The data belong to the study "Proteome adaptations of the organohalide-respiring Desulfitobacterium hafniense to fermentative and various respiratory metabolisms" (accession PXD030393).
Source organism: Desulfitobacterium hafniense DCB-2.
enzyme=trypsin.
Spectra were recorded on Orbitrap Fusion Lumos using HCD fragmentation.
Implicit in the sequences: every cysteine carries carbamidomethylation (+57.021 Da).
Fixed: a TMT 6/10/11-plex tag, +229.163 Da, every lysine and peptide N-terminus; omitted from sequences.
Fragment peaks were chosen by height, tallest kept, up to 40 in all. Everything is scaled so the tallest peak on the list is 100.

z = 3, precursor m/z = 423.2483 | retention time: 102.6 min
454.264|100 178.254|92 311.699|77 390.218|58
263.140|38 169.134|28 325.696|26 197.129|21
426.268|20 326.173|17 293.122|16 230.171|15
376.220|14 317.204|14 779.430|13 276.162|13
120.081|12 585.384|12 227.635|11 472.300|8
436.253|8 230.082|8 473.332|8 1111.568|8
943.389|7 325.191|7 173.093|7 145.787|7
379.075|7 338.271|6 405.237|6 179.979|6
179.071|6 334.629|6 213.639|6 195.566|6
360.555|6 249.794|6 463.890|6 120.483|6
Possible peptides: {"SHPVELIPF": 0.99}
Calculated monoisotopic mass: 1266.7175 Da
Intensity explained: 53%
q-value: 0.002
Matched peaks:
Imm-F 120.081
internal PV-CO 169.134
internal PV 197.129
b2++ 227.635
whole tag 230.171
y2 263.140
b3++ 276.162
b1 317.204
b4++ 325.696
internal PVE 326.173
b5++ 390.218
a2 426.268
b2-H2O 436.253
b2 454.264
b5 779.430